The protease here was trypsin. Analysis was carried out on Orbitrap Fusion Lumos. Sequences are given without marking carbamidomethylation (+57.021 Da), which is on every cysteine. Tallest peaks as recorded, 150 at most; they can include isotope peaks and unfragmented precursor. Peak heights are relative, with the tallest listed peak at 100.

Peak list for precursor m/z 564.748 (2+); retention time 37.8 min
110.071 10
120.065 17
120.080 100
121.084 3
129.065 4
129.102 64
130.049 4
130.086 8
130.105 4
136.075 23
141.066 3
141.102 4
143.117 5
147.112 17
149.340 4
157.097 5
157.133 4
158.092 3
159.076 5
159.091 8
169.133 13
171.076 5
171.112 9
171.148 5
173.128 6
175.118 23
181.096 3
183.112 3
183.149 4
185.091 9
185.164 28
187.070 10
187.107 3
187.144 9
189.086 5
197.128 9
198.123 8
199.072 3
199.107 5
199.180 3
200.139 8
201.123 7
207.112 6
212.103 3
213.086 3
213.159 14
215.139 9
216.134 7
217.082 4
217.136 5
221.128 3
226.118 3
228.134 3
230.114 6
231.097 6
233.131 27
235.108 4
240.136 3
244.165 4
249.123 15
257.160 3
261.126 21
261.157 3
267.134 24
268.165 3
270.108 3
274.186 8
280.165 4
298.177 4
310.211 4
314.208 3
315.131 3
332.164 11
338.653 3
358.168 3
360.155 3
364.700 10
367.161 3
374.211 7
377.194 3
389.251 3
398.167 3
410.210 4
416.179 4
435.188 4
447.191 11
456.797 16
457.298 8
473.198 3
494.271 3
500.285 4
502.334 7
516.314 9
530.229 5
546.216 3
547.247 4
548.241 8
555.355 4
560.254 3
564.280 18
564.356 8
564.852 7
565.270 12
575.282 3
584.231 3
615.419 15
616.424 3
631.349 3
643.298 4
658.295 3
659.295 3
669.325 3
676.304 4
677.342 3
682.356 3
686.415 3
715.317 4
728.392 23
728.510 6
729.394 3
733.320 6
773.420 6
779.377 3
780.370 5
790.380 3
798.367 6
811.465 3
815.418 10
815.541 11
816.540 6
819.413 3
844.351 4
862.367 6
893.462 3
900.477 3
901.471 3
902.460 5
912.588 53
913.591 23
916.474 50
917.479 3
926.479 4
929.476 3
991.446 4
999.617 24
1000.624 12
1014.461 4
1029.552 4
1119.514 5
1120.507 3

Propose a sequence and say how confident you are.
M(ox)LADTQGEFT
Confidence: almost certain

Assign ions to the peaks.
120.07 [y1]; 120.08 [imm. F]; 121.08 [imm. F iso1]; 197.13 [b2-CH4SO]; 233.13 [a2]; 249.12 [y2-H2O]; 261.13 [b2]; 267.13 [y2]; 268.17 [b3-CH4SO]; 315.13 [int QGE]; 332.16 [b3]; 416.18 [int ADTQ]; 435.19 [y4-H2O]; 447.19 [b4]; 530.23 [b5-H2O]; 548.24 [b5]; 658.30 [b6-H2O]; 669.33 [b7-CH4SO]; 676.30 [b6]; 715.32 [b7-H2O]; 733.32 [b7]; 798.37 [b8-CH4SO]; 844.35 [b8-H2O]; 862.37 [b8]

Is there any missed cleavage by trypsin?
Missed sites: 0.